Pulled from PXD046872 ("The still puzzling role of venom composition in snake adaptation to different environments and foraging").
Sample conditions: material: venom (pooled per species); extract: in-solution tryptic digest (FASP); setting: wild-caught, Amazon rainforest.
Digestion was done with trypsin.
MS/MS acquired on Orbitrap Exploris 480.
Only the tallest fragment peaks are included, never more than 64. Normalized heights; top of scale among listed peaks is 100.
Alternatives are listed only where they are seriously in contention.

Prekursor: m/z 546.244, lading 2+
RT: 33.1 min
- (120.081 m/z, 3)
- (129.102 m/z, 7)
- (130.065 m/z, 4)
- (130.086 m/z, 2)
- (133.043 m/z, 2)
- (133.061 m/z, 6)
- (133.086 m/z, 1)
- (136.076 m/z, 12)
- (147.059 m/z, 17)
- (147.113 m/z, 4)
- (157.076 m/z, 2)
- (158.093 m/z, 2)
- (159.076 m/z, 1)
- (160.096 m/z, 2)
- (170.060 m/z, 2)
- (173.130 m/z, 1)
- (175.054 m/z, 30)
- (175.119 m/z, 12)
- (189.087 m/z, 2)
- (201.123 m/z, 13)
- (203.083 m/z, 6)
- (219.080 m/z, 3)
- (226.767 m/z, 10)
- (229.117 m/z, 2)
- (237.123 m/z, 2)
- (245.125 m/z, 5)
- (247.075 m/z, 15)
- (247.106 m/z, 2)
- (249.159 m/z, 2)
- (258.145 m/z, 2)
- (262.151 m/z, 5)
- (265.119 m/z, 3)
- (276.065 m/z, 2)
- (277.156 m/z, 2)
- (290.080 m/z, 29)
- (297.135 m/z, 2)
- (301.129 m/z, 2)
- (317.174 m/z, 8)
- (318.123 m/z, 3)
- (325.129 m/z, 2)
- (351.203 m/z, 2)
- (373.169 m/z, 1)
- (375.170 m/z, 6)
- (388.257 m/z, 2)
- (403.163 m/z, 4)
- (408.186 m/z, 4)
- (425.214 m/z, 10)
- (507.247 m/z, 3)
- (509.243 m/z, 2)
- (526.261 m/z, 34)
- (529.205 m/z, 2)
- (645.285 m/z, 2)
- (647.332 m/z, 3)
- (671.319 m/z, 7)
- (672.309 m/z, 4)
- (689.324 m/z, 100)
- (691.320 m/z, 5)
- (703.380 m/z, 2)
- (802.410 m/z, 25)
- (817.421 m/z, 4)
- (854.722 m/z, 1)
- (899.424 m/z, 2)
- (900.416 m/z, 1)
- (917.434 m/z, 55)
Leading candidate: (carb)-MDIYTYSR (0.90)
Mods: carbamylation on the N-terminus | Calculated mass: 1090.4753 Da | Intensity explained: 75% | Cleavages seen: 7 of 7 | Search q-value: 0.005 | Measured neutral mass: 1090.473 Da | Order not shown by the fragments: none
Fragment assignments: y5 (689.324), y7 (917.434), y4 (526.261), b1 (175.054), b2 (290.080), y6 (802.410), a1 (147.059), internal-DI-CO (201.123), imm(Y) (136.076), y1 (175.119), y3 (425.214), y5-H2O (671.319), a3 (375.170), y2 (262.151), y2-NH3 (245.125), y3-NH3 (408.186), b3 (403.163), internal-YT (265.119), internal-IY-CO (249.159), internal-YT-CO (237.123), y1-NH3 (158.093), y7-H2O (899.424), internal-IY (277.156), internal-YT-H2O (247.106), internal-DI (229.117), y7-NH3 (900.416)